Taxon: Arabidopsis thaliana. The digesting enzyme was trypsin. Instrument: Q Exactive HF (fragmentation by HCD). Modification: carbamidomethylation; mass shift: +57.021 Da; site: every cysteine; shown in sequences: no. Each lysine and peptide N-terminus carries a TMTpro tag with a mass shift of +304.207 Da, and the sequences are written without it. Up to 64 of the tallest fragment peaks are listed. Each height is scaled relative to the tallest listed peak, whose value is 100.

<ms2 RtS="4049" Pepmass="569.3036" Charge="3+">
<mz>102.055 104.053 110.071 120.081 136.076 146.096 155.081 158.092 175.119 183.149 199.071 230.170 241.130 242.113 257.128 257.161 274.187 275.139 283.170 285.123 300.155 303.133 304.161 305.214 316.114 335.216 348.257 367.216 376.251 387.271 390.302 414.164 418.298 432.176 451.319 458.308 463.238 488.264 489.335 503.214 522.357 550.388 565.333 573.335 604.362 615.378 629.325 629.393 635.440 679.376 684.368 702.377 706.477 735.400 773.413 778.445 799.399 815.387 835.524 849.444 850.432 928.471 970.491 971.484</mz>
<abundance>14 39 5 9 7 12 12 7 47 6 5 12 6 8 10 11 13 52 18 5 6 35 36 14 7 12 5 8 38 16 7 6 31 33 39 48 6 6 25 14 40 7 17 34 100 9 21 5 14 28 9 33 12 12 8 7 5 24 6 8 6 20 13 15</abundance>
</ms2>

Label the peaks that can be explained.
{"Imm-E": 102.06, "Imm-M": 104.05, "y1-NH3": 158.09, "y1": 175.12, "LGE internal": 300.16, "y2": 304.16, "intact tag": 305.21, "a1": 390.30, "b1": 418.30, "b2": 565.33, "b3-CH4SO": 615.38, "y5": 629.33, "b3": 679.38, "b4": 778.45, "y7": 815.39, "y8": 928.47}

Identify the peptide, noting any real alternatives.
IM[+15.9949]NVLGEPIDER, 90%

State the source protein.
ATP synthase subunit beta-1, mitochondrial (At5g08670, P83483), residues 169 to 180 (not unique: other genes encoding it, 7).

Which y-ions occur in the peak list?
y1, y2, y5, y7 and y8.

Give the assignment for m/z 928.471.
The peak at m/z 928.471 comes from y8, that is, the last 8 residues (LGEPIDER), charge 1+.

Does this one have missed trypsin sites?
There are none.